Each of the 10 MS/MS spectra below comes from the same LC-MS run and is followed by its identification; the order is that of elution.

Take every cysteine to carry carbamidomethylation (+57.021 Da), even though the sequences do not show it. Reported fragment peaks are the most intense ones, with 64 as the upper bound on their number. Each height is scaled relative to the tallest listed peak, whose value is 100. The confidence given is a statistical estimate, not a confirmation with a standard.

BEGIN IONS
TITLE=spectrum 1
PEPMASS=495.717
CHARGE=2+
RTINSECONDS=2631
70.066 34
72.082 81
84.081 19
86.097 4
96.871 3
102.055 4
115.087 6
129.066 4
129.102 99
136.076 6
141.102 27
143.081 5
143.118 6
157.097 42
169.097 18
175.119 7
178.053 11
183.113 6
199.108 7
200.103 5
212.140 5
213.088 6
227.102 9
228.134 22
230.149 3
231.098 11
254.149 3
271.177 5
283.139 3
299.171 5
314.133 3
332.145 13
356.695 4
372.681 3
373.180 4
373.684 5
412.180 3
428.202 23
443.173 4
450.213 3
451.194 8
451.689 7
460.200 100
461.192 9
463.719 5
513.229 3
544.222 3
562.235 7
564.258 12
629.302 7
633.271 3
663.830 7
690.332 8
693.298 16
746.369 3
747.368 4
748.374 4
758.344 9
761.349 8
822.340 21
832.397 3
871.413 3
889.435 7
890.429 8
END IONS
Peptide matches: {"APEENM[+15.9949]QR": "90%"}
Modified residues: oxidation on M6; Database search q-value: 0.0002; Order taken from the database: M6-Q7
Peak labels:
ion	m/z
y7^2	460.20
imm(P)	70.07
a2	141.10
y7-CH4SO^2	428.20
y6	822.34
b2	169.10
y5	693.30
y4	564.26
y6-CH4SO	758.34
y7-H2O^2	451.19
y1	175.12
y5-CH4SO	629.30
y7-NH3^2	451.69
precursor-CH4SO^2	463.72
imm(E)	102.06
y3	450.21

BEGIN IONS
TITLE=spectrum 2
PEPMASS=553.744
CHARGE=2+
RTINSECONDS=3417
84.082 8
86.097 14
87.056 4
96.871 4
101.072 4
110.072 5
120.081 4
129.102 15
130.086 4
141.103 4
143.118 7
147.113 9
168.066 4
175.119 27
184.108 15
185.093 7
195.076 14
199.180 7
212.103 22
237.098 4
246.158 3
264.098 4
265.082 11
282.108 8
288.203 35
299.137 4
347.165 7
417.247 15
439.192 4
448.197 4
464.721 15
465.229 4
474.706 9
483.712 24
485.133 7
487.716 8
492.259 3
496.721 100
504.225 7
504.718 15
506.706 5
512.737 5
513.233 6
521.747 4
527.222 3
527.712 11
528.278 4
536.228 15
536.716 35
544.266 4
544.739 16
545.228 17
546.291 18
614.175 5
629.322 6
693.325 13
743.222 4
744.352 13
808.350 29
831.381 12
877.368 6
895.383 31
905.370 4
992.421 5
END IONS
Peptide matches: {"NPSDM[+15.9949]EEIR": "99%"}
Modified residues: oxidation on M5; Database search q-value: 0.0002; Order taken from the database: none
Peak labels:
ion	m/z
y8^2	496.72
y2	288.20
y7	895.38
y6	808.35
y1	175.12
b2	212.10
y4	546.29
precursor-NH3^2	545.23
precursor-H2O^2	544.74
y8-CH4SO^2	464.72
a2	184.11
y3	417.25
imm(L/I)	86.10
b2-NH3	195.08
y5	693.33
y6-CH4SO	744.35
y7-CH4SO	831.38
b3-NH3	282.11
y8-H2O^2	487.72
int. PS	185.09
y5^2	347.17
y5-CH4SO	629.32
y7-H2O	877.37
y7-H2O^2	439.19
a1	87.06
b3	299.14
precursor-CH4SO^2	521.75
y7^2	448.20
y4-H2O	528.28

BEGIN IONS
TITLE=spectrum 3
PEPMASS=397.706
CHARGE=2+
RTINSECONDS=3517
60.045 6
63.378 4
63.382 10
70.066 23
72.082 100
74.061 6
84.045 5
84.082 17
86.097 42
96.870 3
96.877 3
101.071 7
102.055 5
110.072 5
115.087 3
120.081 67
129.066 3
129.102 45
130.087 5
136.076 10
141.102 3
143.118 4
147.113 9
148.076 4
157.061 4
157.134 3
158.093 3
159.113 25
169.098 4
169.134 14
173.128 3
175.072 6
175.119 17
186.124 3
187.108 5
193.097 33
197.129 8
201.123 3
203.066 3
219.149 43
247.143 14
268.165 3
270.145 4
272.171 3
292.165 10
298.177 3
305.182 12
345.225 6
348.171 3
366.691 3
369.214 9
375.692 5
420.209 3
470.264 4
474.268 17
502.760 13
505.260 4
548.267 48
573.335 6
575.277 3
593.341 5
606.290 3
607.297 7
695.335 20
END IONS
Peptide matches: {"VFGADGTK": "95%"}
Modified residues: none; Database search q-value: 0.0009; Order taken from the database: G3-A4, G6-T7
Peak labels:
ion	m/z
imm(V)	72.08
imm(F)	120.08
y6	548.27
y1-H2O	129.10
a2	219.15
y7	695.34
imm(K-NH3)	84.08
b2	247.14
y3	305.18
y1	147.11
int. GA-CO	101.07
imm(T)	74.06
y1-NH3	130.09
y4	420.21
y7^2	348.17
int. GA	129.07

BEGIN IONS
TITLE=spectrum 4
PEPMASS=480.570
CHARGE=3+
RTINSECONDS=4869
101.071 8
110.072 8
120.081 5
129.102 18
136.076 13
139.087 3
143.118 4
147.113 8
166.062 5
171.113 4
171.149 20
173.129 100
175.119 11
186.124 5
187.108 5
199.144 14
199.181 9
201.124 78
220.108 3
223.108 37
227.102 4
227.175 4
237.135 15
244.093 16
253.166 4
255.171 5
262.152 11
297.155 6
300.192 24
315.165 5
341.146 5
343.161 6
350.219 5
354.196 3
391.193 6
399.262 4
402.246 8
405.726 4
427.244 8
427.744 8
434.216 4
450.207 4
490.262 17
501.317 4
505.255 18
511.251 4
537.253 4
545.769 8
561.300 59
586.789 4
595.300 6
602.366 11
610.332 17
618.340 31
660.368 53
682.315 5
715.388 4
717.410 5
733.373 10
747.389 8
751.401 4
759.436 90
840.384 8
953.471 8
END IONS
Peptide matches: {"SYVHIGTGNYNSK": "90%"}
Modified residues: none; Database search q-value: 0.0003; Order taken from the database: S1-Y2, G6-T7, G8-N9, Y10-S12
Peak labels:
ion	m/z
a2	223.11
y1-H2O	129.10
imm(Y)	136.08
imm(H)	110.07
y8	840.38
y9	953.47
y10^2	545.77
y1	147.11
y11^2	595.30
y6	682.32
y4	511.25
y11-NH3^2	586.79
y10-NH3^2	537.25

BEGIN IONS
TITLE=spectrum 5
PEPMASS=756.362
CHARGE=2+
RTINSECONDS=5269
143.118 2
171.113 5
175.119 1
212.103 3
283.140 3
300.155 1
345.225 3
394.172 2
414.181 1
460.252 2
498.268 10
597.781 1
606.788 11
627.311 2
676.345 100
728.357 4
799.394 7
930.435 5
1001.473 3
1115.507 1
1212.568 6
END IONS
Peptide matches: {"VAEPNAMATEPPER": "99%"}
Modified residues: none; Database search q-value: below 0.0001; Order taken from the database: V1-A2, P11-E13
Peak labels:
ion	m/z
y11^2	606.79
y4	498.27
y7	799.39
y11	1212.57
b2	171.11
y8	930.44
y6	728.36
int. PNA	283.14
y9	1001.47
a2	143.12
y5	627.31
b3	300.16
y10	1115.51
y11-H2O^2	597.78
y1	175.12
int. PNAM	414.18

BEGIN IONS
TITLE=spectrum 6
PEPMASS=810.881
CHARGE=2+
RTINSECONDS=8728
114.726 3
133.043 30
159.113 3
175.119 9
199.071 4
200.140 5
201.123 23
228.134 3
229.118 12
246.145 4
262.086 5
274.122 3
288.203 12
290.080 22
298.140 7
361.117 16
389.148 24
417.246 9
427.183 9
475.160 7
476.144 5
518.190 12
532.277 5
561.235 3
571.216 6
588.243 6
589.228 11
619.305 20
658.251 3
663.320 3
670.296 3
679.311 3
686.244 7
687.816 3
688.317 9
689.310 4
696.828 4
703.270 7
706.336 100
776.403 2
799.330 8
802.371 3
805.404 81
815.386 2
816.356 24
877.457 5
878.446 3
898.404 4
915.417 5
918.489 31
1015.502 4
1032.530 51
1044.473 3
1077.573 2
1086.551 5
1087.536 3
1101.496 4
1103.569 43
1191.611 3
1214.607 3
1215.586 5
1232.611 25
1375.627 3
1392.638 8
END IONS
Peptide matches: {"DLCEANLVSSDELR": "99%"}
Modified residues: only the fixed ones; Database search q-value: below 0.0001; Order taken from the database: D1-L2
Peak labels:
ion	m/z
y6	706.34
y7	805.40
y9	1032.53
y10	1103.57
y8	918.49
imm(C(cam))	133.04
y11	1232.61
b7	816.36
b3	389.15
a2	201.12
int. CE	290.08
y5	619.31
int. CEA	361.12
b2	229.12
b4	518.19
y2	288.20
b5	589.23
y1	175.12
y3	417.25
y12	1392.64
b7-NH3	799.33
b6-NH3	686.24
b6	703.27
int. CEAN	475.16
b5-H2O	571.22
y4	532.28
y10-NH3	1086.55
int. NL-CO	200.14
int. CE-CO	262.09
y11-NH3	1215.59
b8	915.42
y12^2	696.83
y9-NH3	1015.50
b8-NH3	898.40
y6-NH3	689.31
int. LC	274.12
a5	561.24
int. NL	228.13
y12-H2O^2	687.82
y11-H2O	1214.61
precursor-NH3^2	802.37
y12-NH3	1375.63
Probable co-eluting peptide: SVGNANSLTINWTSR, 2+, precursor 810.41. Ions: y5 663.32, y6 776.40, y7 877.46, y9 1077.57, y10 1191.61

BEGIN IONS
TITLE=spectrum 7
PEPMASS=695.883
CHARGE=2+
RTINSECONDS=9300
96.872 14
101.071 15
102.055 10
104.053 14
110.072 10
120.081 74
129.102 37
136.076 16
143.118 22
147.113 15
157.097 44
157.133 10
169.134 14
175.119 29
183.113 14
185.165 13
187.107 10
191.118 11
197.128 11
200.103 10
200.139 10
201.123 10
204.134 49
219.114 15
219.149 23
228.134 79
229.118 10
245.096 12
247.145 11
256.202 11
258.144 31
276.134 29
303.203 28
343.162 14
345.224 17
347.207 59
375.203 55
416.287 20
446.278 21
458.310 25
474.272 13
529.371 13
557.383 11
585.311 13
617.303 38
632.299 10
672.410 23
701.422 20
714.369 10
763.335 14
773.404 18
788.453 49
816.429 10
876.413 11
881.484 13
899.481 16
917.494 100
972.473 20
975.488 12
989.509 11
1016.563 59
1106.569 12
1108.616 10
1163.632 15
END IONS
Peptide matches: {"VGAFVESGDILVGK": "99%"}
Modified residues: none; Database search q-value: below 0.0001; Order taken from the database: V1-G2, G8-D9
Peak labels:
ion	m/z
y9	917.49
b3	228.13
imm(F)	120.08
a4	347.21
y10	1016.56
b4	375.20
y2	204.13
y8	788.45
b2	157.10
a2	129.10
int. GAF	276.13
y3	303.20
int. FV-CO	219.15
a5	446.28
y7	701.42
y4	416.29
y9-H2O	899.48
y1	147.11
int. AF	219.11
y11	1163.63
y5	529.37
b5	474.27
b10	975.49
int. FV	247.15
int. AF-CO	191.12
imm(E)	102.06
a3	200.14
int. VE	229.12
y2-NH3	187.11
int. VE-CO	201.12

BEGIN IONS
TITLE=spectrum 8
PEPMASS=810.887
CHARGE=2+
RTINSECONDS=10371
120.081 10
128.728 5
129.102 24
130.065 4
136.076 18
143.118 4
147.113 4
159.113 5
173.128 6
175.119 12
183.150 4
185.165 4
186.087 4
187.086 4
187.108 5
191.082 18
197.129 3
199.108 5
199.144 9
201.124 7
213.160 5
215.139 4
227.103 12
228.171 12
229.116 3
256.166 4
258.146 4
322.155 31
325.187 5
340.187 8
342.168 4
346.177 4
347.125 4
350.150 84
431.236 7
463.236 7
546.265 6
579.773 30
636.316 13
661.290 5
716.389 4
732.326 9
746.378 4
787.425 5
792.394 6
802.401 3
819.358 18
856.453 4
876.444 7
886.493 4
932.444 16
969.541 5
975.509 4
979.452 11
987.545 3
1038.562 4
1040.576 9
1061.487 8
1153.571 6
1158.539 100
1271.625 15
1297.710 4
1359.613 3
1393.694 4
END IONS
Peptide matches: {"YWLPELSADDNAAR": "99%"}
Modified residues: none; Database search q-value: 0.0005; Order taken from the database: Y1-W2, N11-A13
Peak labels:
ion	m/z
y11	1158.54
b2	350.15
a2	322.16
y11^2	579.77
imm(Y)	136.08
y8	819.36
y9	932.44
y12	1271.63
y12^2	636.32
y1	175.12
int. PE	227.10
y7	732.33
y10	1061.49
int. LPE	340.19
b3	463.24
int. LS	201.12
y4	431.24
y5	546.27
int. LS-CO	173.13
y6	661.29
int. PE-CO	199.11
int. NA	186.09

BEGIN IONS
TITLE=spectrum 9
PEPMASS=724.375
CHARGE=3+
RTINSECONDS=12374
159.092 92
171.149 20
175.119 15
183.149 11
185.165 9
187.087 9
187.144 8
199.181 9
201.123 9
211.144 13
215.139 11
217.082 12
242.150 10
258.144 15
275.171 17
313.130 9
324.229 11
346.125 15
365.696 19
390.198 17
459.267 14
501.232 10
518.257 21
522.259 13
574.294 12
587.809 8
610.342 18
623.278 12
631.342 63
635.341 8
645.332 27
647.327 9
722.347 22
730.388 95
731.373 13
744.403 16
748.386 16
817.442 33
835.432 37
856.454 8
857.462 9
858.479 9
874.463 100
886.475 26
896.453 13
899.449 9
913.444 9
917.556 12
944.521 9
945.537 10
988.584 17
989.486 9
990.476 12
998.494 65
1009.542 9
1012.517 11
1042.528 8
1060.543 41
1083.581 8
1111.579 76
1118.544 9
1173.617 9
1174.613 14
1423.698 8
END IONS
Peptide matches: {"VVDGDHVLYLWGSVLQDQK": "99%"}
Modified residues: none; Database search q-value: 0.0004; Order taken from the database: V1-H6, S13-V14, Q18-K19
Peak labels:
ion	m/z
y8	874.46
imm(W)	159.09
b10	1111.58
b9	998.49
y5	631.34
y9	1060.54
b8	835.43
y7	817.44
b7	722.35
y4	518.26
a2	171.15
y2	275.17
y3	390.20
y2-NH3	258.14
y9-NH3^2	522.26
b6	623.28
y4-NH3	501.23
int. LQ	242.15
y3-NH3^2	187.09
y10	1173.62
y9-H2O	1042.53
y8-H2O	856.45
a10	1083.58
b13-H2O	1423.70

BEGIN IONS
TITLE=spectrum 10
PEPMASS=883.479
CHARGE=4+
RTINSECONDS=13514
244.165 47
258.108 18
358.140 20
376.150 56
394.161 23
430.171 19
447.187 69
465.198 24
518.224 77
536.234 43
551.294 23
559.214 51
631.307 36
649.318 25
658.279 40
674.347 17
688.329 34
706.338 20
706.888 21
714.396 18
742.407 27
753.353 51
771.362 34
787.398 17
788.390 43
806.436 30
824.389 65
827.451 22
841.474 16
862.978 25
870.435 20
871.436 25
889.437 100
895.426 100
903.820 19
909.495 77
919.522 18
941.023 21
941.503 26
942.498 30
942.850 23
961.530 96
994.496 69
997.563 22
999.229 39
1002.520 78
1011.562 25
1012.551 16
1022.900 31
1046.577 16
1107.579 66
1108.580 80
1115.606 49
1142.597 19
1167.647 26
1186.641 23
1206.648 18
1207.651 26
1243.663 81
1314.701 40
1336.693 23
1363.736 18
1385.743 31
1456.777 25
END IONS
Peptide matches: {"ETYAALGVPTGSASRAVAIMKAAAGALITNTNSQPK": "90%"}
Modified residues: none; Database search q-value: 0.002; Order taken from the database: E1-Y3, P9-K21, T31-Q34, P35-K36
Peak labels:
ion	m/z
y8	889.44
y30^3	961.53
y12	1243.66
y9	1002.52
y28^3	909.50
b5-H2O	518.22
b4-H2O	447.19
b3-H2O	376.15
y10	1115.61
y2	244.17
y7	788.39
b5	536.23
y13	1314.70
b6-H2O	631.31
y7-NH3	771.36
b7-H2O	688.33
y32^3	1022.90
y14	1385.74
y15	1456.78
b6	649.32
b4	465.20
b3	394.16
y11	1186.64
b7	706.34
y28^2	1363.74
y6	674.35
b8-H2O	787.40
y33^3	1046.58
Probable co-eluting peptide: DWQEVLVAASDGTFAR, 2+, precursor 882.93. Ions: b3 430.17, y5 551.29, b4 559.21, b5 658.28, y7 753.35, y8 824.39, b7 870.44, y9 895.43, y10 994.50, y11 1107.58, y12 1206.65

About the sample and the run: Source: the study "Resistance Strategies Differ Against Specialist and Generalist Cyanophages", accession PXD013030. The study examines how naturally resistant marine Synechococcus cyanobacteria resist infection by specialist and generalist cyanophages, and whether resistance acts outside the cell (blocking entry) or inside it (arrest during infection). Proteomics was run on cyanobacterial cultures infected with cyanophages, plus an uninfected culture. Experimental condition: organism: Synechococcus; treatment: cyanophage infection. The peptides result from digestion with trypsin. Which instrument and fragmentation? Q Exactive and HCD.